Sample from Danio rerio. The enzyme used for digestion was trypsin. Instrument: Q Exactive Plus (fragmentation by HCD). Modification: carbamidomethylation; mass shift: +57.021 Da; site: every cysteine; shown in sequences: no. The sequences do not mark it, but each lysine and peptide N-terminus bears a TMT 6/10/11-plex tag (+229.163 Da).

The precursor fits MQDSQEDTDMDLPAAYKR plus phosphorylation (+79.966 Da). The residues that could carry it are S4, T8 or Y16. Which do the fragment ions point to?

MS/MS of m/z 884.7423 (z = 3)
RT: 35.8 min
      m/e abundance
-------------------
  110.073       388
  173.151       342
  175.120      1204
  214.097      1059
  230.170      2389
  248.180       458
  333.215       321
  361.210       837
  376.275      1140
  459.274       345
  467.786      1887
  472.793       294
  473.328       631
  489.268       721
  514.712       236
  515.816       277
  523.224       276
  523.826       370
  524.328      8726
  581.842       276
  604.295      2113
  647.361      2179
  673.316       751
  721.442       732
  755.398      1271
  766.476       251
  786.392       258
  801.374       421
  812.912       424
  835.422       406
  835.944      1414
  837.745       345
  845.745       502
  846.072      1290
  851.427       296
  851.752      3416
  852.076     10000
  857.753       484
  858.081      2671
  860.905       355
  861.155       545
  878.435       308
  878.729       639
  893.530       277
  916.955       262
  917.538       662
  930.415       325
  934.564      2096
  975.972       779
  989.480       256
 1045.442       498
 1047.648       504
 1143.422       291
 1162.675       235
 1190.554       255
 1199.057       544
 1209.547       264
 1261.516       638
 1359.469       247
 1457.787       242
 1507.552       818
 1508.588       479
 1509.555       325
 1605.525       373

The fragment evidence, y11++ at 755.398, y12++ at 812.912 and b7+ at 1143.422, agrees with S4 but not with T8. Placement on S4 fits y7++ at 524.328, y9++ at 647.361 and y6+ at 934.564; placement on Y16 does not. S4 carries the modification: MQDS[+79.9663]QEDTDMDLPAAYKR.

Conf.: high
Marked peaks:
m/z 175.12: y1+
m/z 230.17: tag ion
m/z 333.22: a1+
m/z 361.21: b1+
m/z 459.27: y6-NH3++
m/z 467.79: y6++
m/z 489.27: b2+
m/z 515.82: y7-NH3++
m/z 524.33: y7++
m/z 581.84: y8++
m/z 604.30: b3+
m/z 647.36: y9++
m/z 673.32: b4-H3PO4+
m/z 755.40: y11++
m/z 766.48: y4+
m/z 801.37: b5-H3PO4+
m/z 812.91: y12++
m/z 852.08: prec-H3PO4+++
m/z 878.73: prec-H2O+++
m/z 917.54: y6-NH3+
m/z 930.42: b6-H3PO4+
m/z 934.56: y6+
m/z 975.97: y15-H3PO4++
m/z 1045.44: b7-H3PO4+
m/z 1047.65: y7+
m/z 1143.42: b7+
m/z 1162.68: y8+
m/z 1190.55: b17-H3PO4++
m/z 1261.52: b9-H3PO4+